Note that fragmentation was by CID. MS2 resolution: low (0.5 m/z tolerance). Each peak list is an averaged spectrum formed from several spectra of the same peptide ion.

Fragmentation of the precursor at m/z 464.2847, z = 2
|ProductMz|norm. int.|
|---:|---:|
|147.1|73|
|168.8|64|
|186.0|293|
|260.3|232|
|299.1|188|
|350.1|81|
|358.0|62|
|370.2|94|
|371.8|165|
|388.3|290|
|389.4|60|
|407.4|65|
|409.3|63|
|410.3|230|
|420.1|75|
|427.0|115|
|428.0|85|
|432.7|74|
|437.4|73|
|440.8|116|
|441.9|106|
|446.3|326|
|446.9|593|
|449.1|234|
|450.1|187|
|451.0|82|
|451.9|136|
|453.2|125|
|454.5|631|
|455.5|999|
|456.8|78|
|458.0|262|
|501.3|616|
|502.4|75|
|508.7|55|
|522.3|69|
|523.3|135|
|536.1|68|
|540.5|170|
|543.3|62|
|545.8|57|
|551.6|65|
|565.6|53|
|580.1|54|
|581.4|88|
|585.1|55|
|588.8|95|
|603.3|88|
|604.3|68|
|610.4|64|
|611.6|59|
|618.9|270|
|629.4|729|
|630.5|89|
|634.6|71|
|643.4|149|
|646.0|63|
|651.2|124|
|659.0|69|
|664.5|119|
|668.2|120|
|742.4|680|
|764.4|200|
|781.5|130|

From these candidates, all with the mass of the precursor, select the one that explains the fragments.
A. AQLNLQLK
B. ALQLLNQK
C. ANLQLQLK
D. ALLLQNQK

C, peptide ANLQLQLK.

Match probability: 0.99
Fragment annotation: {"precursor-18^2+": 455.5, "y(5)": 629.4, "y(6)": 742.4, "y(4)": 501.3, "b(2)": 186.0, "y(3)": 388.3, "y(2)": 260.3, "b(4)-17": 410.3, "b(7)-17": 764.4, "b(3)": 299.1, "b(5)": 540.5, "y(6)^2+": 371.8, "b(5)-17": 523.3, "b(7)": 781.5, "b(6)": 668.2, "y(3)-18": 370.2, "y(5) M+1": 630.5, "y(4) M+1": 502.4, "y(1)": 147.1, "b(5)-18": 522.3, "b(4)-18": 409.3, "y(3) M+1": 389.4}